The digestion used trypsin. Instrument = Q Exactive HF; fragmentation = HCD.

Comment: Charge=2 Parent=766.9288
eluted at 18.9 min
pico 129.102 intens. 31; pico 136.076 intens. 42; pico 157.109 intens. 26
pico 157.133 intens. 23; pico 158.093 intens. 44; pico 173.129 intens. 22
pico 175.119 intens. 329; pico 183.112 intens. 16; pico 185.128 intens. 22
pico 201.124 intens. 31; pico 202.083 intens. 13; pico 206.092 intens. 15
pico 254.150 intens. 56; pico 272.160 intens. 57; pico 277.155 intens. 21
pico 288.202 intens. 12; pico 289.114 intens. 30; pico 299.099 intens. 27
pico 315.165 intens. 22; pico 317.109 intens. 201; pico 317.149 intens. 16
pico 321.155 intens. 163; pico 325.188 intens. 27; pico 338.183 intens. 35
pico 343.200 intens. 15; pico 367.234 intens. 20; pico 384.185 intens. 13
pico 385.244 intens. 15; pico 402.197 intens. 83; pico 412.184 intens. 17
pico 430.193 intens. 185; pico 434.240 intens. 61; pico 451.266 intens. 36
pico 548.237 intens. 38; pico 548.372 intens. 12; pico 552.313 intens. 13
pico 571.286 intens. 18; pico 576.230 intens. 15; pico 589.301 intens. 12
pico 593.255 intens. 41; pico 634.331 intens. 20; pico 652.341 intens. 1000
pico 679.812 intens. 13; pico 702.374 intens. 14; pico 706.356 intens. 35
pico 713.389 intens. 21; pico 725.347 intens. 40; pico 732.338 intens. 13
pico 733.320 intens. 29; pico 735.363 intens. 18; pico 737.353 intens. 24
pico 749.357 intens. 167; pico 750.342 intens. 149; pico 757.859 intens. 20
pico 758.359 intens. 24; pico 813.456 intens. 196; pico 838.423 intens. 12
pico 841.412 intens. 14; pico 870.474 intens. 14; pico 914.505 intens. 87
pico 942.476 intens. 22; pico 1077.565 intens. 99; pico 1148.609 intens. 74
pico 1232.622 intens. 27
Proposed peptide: ALSIAYTPGVAQVSR
Estimated confidence: 99%
Modified residues: none | Theoretical neutral mass: 1531.8358 Da | Explained intensity: 29% | Cleavages seen: 7 of 14 | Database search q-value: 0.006 | Precursor neutral mass: 1531.843 Da | Residues whose order the peaks leave open: A1-L2, P8-S14
Fragment assignments: 136.076 Y immonium; 157.109 y1-H2O; 157.133 a2; 158.093 y1-NH3; 175.119 y1; 185.128 b2; 254.150 b3-H2O; 272.160 b3; 315.165 internal QVS; 325.188 internal PGVA; 367.234 b4-H2O; 385.244 b4; 552.313 internal PGVAQV; 813.456 y8; 914.505 y9; 1077.565 y10; 1148.609 y11